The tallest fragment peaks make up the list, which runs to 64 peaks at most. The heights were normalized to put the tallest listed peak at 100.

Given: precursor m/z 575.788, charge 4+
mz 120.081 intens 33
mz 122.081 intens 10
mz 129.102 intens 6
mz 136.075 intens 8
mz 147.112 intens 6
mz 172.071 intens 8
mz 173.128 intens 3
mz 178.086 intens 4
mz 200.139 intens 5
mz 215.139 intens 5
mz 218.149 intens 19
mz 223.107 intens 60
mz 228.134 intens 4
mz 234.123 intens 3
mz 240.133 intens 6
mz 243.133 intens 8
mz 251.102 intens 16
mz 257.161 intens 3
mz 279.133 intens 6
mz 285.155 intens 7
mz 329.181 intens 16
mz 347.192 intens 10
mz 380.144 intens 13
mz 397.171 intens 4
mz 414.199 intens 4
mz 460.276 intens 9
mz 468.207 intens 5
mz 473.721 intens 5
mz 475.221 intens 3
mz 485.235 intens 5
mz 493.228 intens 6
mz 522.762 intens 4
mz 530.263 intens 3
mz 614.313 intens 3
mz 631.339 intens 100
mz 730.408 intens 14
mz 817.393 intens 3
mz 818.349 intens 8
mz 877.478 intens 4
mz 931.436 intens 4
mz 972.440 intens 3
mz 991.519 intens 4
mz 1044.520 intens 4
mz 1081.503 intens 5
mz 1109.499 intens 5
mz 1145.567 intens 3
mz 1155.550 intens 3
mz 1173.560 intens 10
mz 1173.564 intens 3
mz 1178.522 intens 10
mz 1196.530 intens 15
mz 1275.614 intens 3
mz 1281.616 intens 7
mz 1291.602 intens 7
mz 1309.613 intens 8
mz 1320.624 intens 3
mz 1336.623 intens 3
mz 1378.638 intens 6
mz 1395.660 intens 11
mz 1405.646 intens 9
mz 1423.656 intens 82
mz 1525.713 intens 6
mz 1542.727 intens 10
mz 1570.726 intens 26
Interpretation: SYELLNHDHSLNFVGNIEAK
Match confidence: confident
Other possibilities: -
Mods: none | Theoretical neutral mass: 2299.1233 Da | Explained intensity: 83% | Precursor neutral mass: 2299.123 Da | Residues the ladder does not order: S1-Y2, L5-D8, G15-N16
Interpreted peaks:
| m/z | ion |
|---|---|
| 120.08 | imm(F) |
| 129.10 | y1-H2O+ |
| 136.08 | imm(Y) |
| 147.11 | y1+ |
| 172.07 | internal GN |
| 200.14 | y2-H2O+ |
| 215.14 | internal EL-CO |
| 218.15 | y2+ |
| 223.11 | a2+ |
| 228.13 | internal LN |
| 243.13 | internal EL |
| 251.10 | b2+ |
| 285.16 | internal GNI |
| 329.18 | y3-H2O+ |
| 347.19 | y3+ |
| 380.14 | b3+ |
| 414.20 | internal GNIE |
| 460.28 | y4+ |
| 475.22 | b12+++ |
| 493.23 | b4+ |
| 614.31 | y6-NH3+ |
| 631.34 | y6+ |
| 730.41 | y7+ |
| 877.48 | y8+ |
| 972.44 | b8+ |
| 991.52 | y9+ |
| 1081.50 | a9+ |
| 1109.50 | b9+ |
| 1178.52 | b10-H2O+ |
| 1196.53 | b10+ |
| 1281.62 | a11+ |
| 1291.60 | b11-H2O+ |
| 1309.61 | b11+ |
| 1395.66 | a12+ |
| 1405.65 | b12-H2O+ |
| 1423.66 | b12+ |
| 1542.73 | a13+ |
| 1570.73 | b13+ |

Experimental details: The sample originates from Staphylococcus aureus. Conditions of this sample: extract: insoluble protein fraction, trypsin digest. Enzyme: trypsin. Acquired on Q Exactive.